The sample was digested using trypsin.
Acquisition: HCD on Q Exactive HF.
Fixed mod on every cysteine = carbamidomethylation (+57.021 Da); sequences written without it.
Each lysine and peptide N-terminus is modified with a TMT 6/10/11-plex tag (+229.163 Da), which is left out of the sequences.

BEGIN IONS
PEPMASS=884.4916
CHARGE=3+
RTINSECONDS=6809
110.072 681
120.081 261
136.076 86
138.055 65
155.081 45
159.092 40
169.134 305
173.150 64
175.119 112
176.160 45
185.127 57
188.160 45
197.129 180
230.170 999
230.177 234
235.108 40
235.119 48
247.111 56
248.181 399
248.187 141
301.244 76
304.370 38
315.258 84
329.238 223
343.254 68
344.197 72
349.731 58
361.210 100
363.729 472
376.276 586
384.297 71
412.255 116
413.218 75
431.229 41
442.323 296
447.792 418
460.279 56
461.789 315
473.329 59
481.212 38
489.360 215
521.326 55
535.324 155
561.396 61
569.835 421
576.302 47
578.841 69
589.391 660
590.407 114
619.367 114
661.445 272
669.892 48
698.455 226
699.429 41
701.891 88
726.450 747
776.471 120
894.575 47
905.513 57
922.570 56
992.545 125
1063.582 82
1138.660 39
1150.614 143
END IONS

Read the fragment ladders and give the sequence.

The 3+ precursor at m/z 884.4916 corresponds to a neutral mass of 2650.453 Da.

In the y series, reading runs from the C-terminus and begins at water plus a proton (19.018):
y1 376.276: +357.258 = K(+229.16)
y2 489.360: +113.084 = L/I
y3 590.407: +101.047 = T
y4 661.445: +71.038 = A
y5 776.471: +115.026 = D
y6 905.513: +129.042 = E
y7 992.545: +87.032 = S
y8 1063.582: +71.037 = A
y9 1150.614: +87.032 = S
Difference between MH+ and the last y ion: 1500.85 = residues not identified by this step

b series | from N-terminus | start H+ (1.007):
b1 329.238: +328.231 = V with the terminal +229.16
b2 442.323: +113.085 = L/I
b3 589.391: +147.068 = F
b4 726.450: +137.059 = H
b6 922.570: +196.120 = a gap that could be P + V

b 922.570 plus y 1150.614 differs from the neutral mass plus two protons by 579.28 = residues not identified by this step

So far the sequence reads VLFH<gap 196.120><gap 579.28>SASEDATLK, with masses in place of the unread parts. Each L may be isoleucine.

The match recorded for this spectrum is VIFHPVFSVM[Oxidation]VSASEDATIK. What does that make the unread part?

PV accounts for the 196.120 gap (calc. 196.121).
FSVM[Oxidation]V accounts for the 579.28 gap (calc. 579.273).
Whole peptide: calculated 2650.445 Da, measured 2650.453.

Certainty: 99%
Matched peaks: H immonium 110.07 | F immonium 120.08 | int PV-CO 169.13 | int PV 197.13 | whole tag 230.17 | int FS 235.11 | int HP 235.12 | int VM[Oxidation] 247.11 | a1 301.24 | b1 329.24 | int PVF 344.20 | b4++ 363.73 | y1 376.28 | b5++ 412.26 | int PVFS 431.23 | b2 442.32 | b6++ 461.79 | int FSVM[Oxidation] 481.21 | y2 489.36 | b7++ 535.32 | a3 561.40 | b8-H2O++ 569.84 | b8++ 578.84 | b3 589.39 | y3 590.41 | b9-H2O++ 619.37 | y4 661.45 | a4 698.46 | b10++ 701.89 | b4 726.45 | y5 776.47 | a6 894.58 | y6 905.51 | b6 922.57 | y7 992.55 | y8 1063.58 | b8-H2O 1138.66 | y9 1150.61